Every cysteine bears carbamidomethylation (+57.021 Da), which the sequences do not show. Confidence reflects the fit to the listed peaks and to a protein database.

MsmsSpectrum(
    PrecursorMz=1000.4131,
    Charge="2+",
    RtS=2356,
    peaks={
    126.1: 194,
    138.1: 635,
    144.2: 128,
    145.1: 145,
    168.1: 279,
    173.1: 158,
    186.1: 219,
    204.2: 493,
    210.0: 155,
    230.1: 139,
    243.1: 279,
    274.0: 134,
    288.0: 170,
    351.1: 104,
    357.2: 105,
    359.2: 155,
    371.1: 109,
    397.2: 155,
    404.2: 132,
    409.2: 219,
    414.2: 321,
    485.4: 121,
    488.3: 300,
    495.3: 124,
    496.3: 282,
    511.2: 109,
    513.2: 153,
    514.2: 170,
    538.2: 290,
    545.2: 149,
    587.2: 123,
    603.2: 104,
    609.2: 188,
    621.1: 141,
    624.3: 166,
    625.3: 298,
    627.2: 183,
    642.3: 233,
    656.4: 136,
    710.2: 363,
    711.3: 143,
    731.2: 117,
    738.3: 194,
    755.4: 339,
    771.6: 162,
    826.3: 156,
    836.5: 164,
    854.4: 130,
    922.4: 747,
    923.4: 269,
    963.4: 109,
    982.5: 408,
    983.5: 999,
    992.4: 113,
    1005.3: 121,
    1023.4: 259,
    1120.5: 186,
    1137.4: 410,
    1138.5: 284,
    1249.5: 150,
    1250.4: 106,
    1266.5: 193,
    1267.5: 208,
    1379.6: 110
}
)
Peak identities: nothing assigned
Proposed sequence: no reliable match
Neutral mass: 1998.812 Da

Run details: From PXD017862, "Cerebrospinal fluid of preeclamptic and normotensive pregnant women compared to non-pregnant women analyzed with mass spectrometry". The biological material was derived from Homo sapiens. Experimental condition: material: cerebrospinal fluid. Peptides were produced with trypsin as the protease. Data were collected with HCD fragmentation on Orbitrap Fusion Lumos. Low-resolution MS/MS; allow 0.5 m/z on fragment masses.